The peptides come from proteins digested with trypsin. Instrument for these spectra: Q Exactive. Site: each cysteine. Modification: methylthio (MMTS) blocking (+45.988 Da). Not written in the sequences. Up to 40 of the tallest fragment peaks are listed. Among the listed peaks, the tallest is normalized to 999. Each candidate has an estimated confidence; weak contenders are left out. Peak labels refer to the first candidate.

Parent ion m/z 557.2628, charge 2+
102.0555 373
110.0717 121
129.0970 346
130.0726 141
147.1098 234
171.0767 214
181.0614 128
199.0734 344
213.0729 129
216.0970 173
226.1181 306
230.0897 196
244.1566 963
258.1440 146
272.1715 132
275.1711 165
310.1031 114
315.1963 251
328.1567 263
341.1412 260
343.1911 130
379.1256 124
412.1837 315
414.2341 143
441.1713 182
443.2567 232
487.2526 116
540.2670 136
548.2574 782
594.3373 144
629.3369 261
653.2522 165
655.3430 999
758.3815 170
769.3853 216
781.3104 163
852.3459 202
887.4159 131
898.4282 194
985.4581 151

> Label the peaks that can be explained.
443.2567 → y4+
655.3430 → y6+
769.3853 → y7+
898.4282 → y8+
985.4581 → y9+
216.0970 → b2+
199.0734 → b2-NH3+
441.1713 → b4-H2O+
653.2522 → b6-H2O+
781.3104 → b7-H2O+
852.3459 → b8-H2O+
548.2574 → precursor-H2O++
412.1837 → internal PDQA
102.0555 → E immonium

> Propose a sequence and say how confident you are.
QSENPDQAPK, firm

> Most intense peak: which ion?
What appears at m/z 655.3430 is y6+, namely the last 6 residues (PDQAPK), charge 1+.

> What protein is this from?
NECAP endocytosis associated 2 (NECAP2, A0A8V0ZDW5), residues 137 to 146; it is shared, with other genes numbering 1.

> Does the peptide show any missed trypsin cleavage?
None present.

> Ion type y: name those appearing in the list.
y4, y6, y7, y8 and y9.